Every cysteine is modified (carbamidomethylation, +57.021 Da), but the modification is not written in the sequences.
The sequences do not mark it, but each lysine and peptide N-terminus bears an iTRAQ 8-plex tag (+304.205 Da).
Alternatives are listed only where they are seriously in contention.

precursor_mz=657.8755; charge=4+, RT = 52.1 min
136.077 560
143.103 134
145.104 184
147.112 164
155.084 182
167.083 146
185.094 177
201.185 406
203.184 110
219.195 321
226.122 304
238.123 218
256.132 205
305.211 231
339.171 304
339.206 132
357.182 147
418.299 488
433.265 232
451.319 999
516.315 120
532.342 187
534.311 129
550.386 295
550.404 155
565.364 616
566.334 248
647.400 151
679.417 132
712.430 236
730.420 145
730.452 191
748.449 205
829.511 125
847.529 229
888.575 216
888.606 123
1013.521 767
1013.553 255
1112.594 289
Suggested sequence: QTITVLALDNSAMSSLLDK, high
Elemental formula: C100[13C]14H198N28[15N]2O37S
Calculated mass: 2627.4665 Da
Mass error: +2.4 ppm
Cleavages seen: 8 of 18
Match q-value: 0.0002
Fragment ions: y1+ (451.32), y2+ (566.33), b1+ (433.27), whole tag (305.21), b5+ (847.53), b4+ (748.45), b4-H2O+ (730.45), b3+ (647.40), y3+ (679.42), b2+ (534.31), b5-H2O+ (829.51), b2-H2O+ (516.32)

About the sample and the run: Source species: Arachis hypogaea. Proteolysis was carried out with trypsin. Instrument | TripleTOF 5600.